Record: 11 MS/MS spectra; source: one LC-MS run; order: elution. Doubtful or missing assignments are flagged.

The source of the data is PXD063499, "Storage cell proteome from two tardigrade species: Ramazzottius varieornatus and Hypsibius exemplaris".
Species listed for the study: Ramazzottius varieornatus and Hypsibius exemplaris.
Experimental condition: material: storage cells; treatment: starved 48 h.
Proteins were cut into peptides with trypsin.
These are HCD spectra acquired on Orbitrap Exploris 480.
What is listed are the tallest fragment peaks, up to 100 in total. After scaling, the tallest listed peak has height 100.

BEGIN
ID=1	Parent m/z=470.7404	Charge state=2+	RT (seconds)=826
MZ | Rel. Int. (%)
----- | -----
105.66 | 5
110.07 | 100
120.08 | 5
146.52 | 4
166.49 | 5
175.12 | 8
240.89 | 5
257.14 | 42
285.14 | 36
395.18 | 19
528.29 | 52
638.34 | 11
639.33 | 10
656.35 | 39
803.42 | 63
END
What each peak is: H immonium = 110.07 | F immonium = 120.08 | y1 = 175.12 | a2 = 257.14 | b2 = 285.14 | b3-H2O = 395.18 | y4 = 528.29 | y5-NH3 = 639.33 | y5 = 656.35 | y6 = 803.42
Leading candidate: HFQPQQR
Confidence: 90%
Calculated mass: 939.4675 Da
Bonds covered: 4 of 6
Measured neutral mass: 939.466 Da

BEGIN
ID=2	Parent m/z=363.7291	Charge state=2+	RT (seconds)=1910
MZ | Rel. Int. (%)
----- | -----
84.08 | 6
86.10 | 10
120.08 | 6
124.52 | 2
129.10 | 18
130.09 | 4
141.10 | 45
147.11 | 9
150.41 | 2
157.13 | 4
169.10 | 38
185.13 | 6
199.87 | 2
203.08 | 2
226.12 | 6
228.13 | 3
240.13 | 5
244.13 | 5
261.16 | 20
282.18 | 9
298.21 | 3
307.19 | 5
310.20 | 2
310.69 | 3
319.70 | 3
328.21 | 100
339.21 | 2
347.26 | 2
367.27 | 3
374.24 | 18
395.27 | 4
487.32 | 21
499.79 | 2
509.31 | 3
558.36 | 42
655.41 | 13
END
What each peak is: K-NH3 immonium = 84.08 | L/I immonium = 86.10 | y1-H2O = 129.10 | y1-NH3 = 130.09 | a2 = 141.10 | y1 = 147.11 | AI-CO internal = 157.13 | b2 = 169.10 | AI internal = 185.13 | LN internal = 228.13 | b3 = 240.13 | y2-NH3 = 244.13 | y2 = 261.16 | PAI internal = 282.18 | AIL internal = 298.21 | y6-NH3++ = 319.70 | y6++ = 328.21 | y3 = 374.24 | PAIL internal = 395.27 | y4 = 487.32 | PAILN internal = 509.31 | y5 = 558.36 | y6 = 655.41
Leading candidate: APAILNK
Confidence: 98%
Calculated mass: 725.4436 Da
Bonds covered: 6 of 6
Measured neutral mass: 725.444 Da

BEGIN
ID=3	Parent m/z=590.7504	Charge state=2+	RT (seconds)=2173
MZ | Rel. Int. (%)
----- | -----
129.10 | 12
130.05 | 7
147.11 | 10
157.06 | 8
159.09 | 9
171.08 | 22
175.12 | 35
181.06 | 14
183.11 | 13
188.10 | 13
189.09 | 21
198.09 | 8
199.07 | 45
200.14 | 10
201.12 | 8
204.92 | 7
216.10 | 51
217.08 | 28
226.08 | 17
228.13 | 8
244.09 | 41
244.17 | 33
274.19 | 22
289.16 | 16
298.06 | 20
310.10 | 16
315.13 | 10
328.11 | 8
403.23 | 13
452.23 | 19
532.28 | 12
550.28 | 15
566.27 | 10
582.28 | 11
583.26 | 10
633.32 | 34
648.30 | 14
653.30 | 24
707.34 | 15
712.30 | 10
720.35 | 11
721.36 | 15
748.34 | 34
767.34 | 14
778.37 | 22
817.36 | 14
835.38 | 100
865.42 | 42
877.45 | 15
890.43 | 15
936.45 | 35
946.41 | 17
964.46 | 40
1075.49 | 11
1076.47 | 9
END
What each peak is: b1 = 130.05 | y1 = 175.12 | a2 = 189.09 | b2-H2O = 199.07 | b2 = 217.08 | y2 = 274.19 | b3-H2O = 328.11 | y3 = 403.23 | y5 = 633.32 | y6 = 748.34 | y7-H2O = 817.36 | y7 = 835.38 | y8-H2O = 946.41
Leading candidate: (+42.01)-SSESDTEEVR
Confidence: 99%
Calculated mass: 1179.4891 Da
Bonds covered: 8 of 9
Measured neutral mass: 1179.486 Da

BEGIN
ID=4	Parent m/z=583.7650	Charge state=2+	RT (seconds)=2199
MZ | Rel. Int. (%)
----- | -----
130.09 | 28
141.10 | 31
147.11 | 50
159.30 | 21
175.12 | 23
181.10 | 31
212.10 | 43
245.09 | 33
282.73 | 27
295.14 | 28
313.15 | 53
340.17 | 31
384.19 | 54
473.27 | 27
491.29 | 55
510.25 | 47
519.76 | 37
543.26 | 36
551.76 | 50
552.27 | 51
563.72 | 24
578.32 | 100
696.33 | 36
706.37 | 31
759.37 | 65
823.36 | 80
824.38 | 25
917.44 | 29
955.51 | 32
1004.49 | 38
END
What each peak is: -
Leading candidate: unassigned
Measured neutral mass: 1165.515 Da

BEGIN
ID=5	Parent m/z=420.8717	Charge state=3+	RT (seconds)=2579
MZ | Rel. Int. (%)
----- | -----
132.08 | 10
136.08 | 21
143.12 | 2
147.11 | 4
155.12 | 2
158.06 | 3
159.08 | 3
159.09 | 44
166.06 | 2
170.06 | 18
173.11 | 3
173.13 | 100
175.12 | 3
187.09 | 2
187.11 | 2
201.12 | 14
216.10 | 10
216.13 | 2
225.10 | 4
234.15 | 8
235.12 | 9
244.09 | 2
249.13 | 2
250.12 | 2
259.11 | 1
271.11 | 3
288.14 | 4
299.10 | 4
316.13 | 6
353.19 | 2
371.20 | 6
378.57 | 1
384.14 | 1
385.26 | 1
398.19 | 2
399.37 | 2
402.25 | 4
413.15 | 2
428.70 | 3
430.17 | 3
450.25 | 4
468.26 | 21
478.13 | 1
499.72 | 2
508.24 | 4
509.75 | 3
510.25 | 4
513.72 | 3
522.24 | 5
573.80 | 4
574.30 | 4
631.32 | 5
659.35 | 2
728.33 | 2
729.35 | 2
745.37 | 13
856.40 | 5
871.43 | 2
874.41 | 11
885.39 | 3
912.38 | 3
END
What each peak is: Y immonium = 136.08 | y1 = 147.11 | W immonium = 159.09 | a2 = 173.13 | b2 = 201.12 | HS internal = 225.10 | y2 = 234.15 | PH internal = 235.12 | EN internal = 244.09 | WE-CO internal = 288.14 | WE internal = 316.13 | y3-H2O = 353.19 | y3 = 371.20 | YPH internal = 398.19 | WEN internal = 430.17 | y4-H2O = 450.25 | y4 = 468.26 | y8-NH3++ = 522.24 | y5 = 631.32 | y6 = 745.37 | y7-H2O = 856.40 | y7 = 874.41
Leading candidate: TVWENYPHSK
Confidence: 99%
Calculated mass: 1259.5935 Da
Bonds covered: 8 of 9
Measured neutral mass: 1259.593 Da

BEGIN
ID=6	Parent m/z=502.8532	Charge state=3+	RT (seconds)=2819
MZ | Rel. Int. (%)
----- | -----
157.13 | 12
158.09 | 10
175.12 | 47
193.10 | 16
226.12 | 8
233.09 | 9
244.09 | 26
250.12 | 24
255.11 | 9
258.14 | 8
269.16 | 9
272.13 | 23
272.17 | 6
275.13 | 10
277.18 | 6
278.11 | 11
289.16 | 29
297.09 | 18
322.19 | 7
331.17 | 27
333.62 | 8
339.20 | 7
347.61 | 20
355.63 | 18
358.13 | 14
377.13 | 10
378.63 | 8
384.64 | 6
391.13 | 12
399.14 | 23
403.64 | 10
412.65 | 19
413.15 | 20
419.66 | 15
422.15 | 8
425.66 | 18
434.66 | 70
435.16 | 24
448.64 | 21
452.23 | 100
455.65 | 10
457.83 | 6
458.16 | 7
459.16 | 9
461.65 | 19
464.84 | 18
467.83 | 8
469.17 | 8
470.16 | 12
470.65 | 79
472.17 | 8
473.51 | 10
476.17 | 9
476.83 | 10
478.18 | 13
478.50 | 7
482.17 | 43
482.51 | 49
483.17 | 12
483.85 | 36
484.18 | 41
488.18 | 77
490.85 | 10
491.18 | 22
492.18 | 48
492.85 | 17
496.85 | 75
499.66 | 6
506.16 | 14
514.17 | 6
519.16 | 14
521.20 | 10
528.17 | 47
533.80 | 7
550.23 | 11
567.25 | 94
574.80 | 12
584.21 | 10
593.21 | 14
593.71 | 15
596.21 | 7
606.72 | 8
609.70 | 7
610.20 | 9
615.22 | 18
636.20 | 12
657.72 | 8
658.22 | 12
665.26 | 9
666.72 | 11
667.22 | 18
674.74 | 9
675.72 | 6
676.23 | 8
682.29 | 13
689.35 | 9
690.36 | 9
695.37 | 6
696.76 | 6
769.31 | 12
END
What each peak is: -
Leading candidate: unidentified
Measured neutral mass: 1505.538 Da

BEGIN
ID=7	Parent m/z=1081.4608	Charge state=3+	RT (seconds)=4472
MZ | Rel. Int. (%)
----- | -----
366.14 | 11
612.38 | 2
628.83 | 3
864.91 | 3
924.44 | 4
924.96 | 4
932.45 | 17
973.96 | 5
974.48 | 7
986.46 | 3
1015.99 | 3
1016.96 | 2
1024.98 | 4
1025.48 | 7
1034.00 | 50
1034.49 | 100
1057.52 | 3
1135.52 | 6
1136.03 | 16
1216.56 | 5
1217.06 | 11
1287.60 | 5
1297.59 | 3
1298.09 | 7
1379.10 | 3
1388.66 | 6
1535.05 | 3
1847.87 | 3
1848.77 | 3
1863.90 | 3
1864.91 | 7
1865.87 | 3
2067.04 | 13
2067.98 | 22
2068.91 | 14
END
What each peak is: -
Leading candidate: no peptide assigned
Measured neutral mass: 3241.361 Da

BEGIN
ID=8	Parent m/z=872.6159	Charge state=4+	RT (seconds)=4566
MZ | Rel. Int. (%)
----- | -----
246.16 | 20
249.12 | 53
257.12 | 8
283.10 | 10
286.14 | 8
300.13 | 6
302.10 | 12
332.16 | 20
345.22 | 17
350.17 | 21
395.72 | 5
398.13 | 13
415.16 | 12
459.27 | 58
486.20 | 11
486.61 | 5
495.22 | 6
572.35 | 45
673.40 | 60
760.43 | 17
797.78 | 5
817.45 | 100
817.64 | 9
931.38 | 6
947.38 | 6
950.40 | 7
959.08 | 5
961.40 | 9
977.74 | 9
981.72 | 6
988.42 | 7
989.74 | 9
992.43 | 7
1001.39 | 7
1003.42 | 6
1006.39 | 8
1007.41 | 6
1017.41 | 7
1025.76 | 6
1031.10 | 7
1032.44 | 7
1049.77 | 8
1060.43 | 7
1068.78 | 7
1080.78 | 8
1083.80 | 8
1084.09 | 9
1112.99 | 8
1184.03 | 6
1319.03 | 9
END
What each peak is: -
Leading candidate: unassigned
Measured neutral mass: 3486.434 Da

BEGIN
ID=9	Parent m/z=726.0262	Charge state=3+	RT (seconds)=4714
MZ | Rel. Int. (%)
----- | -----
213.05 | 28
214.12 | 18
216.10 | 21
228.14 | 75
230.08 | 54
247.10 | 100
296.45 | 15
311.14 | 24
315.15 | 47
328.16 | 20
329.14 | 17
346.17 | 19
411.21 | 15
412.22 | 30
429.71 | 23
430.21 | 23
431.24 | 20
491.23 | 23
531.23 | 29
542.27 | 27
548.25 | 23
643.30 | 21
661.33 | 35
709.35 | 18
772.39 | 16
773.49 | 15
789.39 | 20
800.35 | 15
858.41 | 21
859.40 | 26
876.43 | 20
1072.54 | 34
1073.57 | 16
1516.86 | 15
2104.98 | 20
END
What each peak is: -
Leading candidate: no reliable match
Measured neutral mass: 2175.057 Da

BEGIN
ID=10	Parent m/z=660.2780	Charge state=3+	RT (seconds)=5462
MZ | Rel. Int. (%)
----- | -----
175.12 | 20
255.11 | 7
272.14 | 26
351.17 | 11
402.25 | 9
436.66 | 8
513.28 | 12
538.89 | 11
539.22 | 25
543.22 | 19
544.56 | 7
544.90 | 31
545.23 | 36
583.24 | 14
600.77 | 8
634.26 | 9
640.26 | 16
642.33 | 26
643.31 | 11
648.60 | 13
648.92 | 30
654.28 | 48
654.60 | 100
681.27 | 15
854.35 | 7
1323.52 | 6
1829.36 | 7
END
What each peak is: -
Leading candidate: unknown
Measured neutral mass: 1977.812 Da

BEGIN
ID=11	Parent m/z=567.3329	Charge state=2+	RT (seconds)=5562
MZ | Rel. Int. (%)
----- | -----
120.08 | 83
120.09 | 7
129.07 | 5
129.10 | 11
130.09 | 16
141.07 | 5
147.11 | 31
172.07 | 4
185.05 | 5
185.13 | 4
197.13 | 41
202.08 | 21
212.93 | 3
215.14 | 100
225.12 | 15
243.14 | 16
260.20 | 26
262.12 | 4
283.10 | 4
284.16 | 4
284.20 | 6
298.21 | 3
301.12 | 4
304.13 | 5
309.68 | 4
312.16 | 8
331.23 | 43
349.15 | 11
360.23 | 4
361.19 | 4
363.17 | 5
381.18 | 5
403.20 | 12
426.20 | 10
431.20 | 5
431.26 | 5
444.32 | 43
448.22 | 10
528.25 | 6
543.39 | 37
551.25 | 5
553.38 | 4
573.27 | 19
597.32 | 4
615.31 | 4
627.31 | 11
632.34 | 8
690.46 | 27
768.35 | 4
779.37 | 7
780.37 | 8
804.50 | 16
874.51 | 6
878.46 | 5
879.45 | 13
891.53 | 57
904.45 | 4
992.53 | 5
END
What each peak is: F immonium = 120.08 | y1-H2O = 129.10 | y1-NH3 = 130.09 | y1 = 147.11 | IA internal = 185.13 | SN internal = 202.08 | a2 = 215.14 | b2-H2O = 225.12 | b2 = 243.14 | y2 = 260.20 | VIA internal = 284.20 | IAL internal = 298.21 | b3-H2O = 312.16 | y3 = 331.23 | SNF internal = 349.15 | FVI internal = 360.23 | NFV internal = 361.19 | b4-H2O = 426.20 | FVIA internal = 431.26 | y4 = 444.32 | SNFV internal = 448.22 | y5 = 543.39 | b5-H2O = 573.27 | y6 = 690.46 | y7 = 804.50 | y8-NH3 = 874.51 | y8 = 891.53
Leading candidate: ELSNFVIALK
Confidence: 99%
Calculated mass: 1132.6492 Da
Bonds covered: 8 of 9
Measured neutral mass: 1132.651 Da